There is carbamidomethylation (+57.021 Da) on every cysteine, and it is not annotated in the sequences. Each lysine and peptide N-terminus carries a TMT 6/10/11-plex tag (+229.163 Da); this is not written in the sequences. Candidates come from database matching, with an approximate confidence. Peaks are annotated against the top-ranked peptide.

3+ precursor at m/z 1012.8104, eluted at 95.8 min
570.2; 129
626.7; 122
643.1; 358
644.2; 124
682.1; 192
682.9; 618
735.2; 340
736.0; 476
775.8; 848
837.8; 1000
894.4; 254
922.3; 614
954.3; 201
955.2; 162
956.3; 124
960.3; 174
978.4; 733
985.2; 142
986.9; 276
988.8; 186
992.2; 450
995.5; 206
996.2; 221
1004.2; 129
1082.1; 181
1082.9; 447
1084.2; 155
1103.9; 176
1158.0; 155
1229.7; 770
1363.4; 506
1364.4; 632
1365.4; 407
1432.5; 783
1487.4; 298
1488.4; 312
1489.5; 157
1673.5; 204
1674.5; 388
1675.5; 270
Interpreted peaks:
954.3,y7+
1082.1,y8+
1363.4,y11+
682.1,y11++
775.8,y12++
643.1,b4+
1487.4,b11+
1673.5,b12+
837.8,b12++
978.4,b15++
735.2,b11-H2O++
644.2,b4+ M+1
1488.4,b11+ M+1
Likeliest peptide: ANVEPLNCSSWWPAIQCCSCLVR
ID confidence: 90%
Calculated mass: 3035.4077 Da
Precursor error: +0.5 ppm
Stretches of unproven order: A1-E4, P5-W11, P13-I15, C17-R23

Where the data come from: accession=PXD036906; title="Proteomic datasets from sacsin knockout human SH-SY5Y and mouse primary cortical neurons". Derived from Mus musculus. Cleavage enzyme: trypsin. Peptide fragmentation: CID. Fragment tolerance: 0.5 m/z.